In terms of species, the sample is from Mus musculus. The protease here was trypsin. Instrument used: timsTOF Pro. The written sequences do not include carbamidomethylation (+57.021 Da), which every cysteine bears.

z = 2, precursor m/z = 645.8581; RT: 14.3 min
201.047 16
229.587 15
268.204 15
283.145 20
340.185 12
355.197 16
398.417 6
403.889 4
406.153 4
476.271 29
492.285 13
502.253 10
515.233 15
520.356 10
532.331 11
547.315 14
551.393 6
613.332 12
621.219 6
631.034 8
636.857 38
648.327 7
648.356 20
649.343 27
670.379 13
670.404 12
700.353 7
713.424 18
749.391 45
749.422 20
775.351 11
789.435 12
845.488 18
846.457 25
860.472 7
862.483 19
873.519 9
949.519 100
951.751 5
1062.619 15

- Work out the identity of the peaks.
  y4+ 476.27 | y5+ +A 547.32 | y6+ +T 648.36 | y7+ +T 749.39 | y8+ +L 862.48 | y9+ +S 949.52 | y10+ +I 1062.62 | precursor-H2O++ 636.86

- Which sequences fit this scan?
    DLISLTTATLDK | high, 99%

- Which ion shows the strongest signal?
  For m/z 949.519, the assignment is y9+: the last 9 residues (SLTTATLDK), charge 1+.

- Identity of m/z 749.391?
  The peak at m/z 749.391 is the ion y7+, which here means the last 7 residues (TTATLDK), charge 1+.

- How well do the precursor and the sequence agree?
  Calc. m/z 645.8612, error -4.8 ppm.